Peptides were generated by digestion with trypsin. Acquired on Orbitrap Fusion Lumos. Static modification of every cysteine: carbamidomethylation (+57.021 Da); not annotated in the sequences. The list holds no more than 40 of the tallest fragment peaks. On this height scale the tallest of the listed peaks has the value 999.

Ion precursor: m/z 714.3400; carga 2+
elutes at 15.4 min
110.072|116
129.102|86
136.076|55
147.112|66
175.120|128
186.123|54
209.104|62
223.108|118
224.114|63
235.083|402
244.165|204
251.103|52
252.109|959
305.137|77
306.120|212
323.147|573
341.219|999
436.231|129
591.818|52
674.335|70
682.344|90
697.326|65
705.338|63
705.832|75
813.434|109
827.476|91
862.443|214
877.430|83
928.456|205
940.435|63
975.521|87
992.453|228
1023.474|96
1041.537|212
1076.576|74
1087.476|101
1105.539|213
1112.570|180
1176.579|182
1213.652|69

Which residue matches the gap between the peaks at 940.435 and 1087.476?
Gap: 147.041 | Match: methionine (M) with oxidation | Residue mass: 147.035

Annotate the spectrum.
147.112 [y1+], 244.165 [y2+], 341.219 [y3+], 877.430 [y8+], 992.453 [y9+], 1105.539 [y10+], 1176.579 [y11+], 252.109 [b2+], 323.147 [b3+], 436.231 [b4+], 940.435 [b9+], 1087.476 [b10+], 129.102 [y1-H2O+], 928.456 [y9-CH4SO+], 1041.537 [y10-CH4SO+], 1112.570 [y11-CH4SO+], 235.083 [b2-NH3+], 305.137 [b3-H2O+], 306.120 [b3-NH3+], 224.114 [a2+], 682.344 [parent-CH4SO++], 705.338 [parent-H2O++], 705.832 [parent-NH3++], 209.104 [int HA], 110.072 [H immonium]

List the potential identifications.
NHALN[Deamidated]GFNAM[Oxidation]PPK
Certainty: 0.98